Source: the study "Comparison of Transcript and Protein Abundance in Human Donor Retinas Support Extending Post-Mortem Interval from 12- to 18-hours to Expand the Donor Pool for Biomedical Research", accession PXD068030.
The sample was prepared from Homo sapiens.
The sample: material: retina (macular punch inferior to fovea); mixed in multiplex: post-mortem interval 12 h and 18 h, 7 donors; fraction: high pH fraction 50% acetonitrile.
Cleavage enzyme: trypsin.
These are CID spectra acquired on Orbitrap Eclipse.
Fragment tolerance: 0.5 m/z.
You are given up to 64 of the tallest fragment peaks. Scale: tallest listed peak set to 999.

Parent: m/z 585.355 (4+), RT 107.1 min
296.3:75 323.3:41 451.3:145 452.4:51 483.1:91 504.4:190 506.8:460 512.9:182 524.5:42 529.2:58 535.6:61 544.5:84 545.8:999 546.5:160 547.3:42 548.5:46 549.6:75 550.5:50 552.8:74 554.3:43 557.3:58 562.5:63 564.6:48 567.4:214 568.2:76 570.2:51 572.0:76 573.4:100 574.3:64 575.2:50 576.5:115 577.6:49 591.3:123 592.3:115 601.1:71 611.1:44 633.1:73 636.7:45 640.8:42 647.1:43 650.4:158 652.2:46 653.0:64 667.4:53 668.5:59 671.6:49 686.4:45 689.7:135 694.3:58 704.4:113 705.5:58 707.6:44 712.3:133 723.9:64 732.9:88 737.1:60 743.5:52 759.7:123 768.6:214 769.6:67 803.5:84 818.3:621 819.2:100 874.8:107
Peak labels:
  591.3 y5
  704.4 y6 +L
  803.5 y7 +V
  576.5 b8²⁺
  689.7 b10²⁺ +LI
  732.9 b11²⁺ +S
  768.6 b12²⁺ +A
  818.3 b13²⁺ +V
  573.4 y5-H2O
  759.7 b12-H2O²⁺
  546.5 a3
  874.8 b14²⁺ or y8
  705.5 y6 iso1
Best match: (+304.21)-VLGHVNNILISAVLPTAFR
Match confidence: 0.99
Molecular formula: C102[13C]7H181N27[15N]2O27
Theoretical neutral mass: 2337.3857 Da
Matched intensity: 29%
Cleavages seen: 6 of 18
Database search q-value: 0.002
Protein's organism: Homo sapiens
Measured neutral mass: 2337.391 Da